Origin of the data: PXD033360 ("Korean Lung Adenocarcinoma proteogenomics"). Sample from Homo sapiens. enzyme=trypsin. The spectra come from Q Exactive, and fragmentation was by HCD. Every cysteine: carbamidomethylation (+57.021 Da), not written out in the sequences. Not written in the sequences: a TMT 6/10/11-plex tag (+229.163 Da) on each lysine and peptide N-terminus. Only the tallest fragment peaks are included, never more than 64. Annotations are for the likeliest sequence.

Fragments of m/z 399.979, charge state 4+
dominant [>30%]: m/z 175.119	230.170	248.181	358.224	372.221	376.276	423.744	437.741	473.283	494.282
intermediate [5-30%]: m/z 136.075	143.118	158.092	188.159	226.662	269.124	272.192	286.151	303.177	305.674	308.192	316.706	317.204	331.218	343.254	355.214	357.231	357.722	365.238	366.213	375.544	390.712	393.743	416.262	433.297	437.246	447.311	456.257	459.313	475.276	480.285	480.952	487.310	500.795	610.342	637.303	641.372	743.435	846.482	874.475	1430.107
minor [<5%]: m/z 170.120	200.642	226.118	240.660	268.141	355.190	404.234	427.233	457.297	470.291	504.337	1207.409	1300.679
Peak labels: whole tag = 230.17 | y4+ = 473.28 | b4++ = 372.22 | b5++ = 437.74 | b6++ = 494.28 | y1+ = 175.12 | y5+ = 610.34 | y2-NH3+ = 286.15 | b4+ = 743.44 | b7+++ = 375.54 | y3+ = 416.26 | b5+ = 874.48 | y5++ = 305.67 | y1-NH3+ = 158.09 | y2+ = 303.18 | y4-NH3+ = 456.26 | a5+ = 846.48 | b3++ = 308.19 | b2-NH3+ = 470.29
Candidates: {"RTQQMLHGLQR": "very strong"}
PTMs: only the fixed ones
Elemental formula: C64[13C]4H118N23[15N]O18S
Calculated monoisotopic mass: 1595.8881 Da
Matched intensity: 49%
Cleavages seen: 8 of 10
Protein: Double-strand-break repair protein rad21 homolog (RAD21, O60216)
Protein's organism: Homo sapiens
Neutral mass: 1595.887 Da
Stretches of unproven order: R1-Q3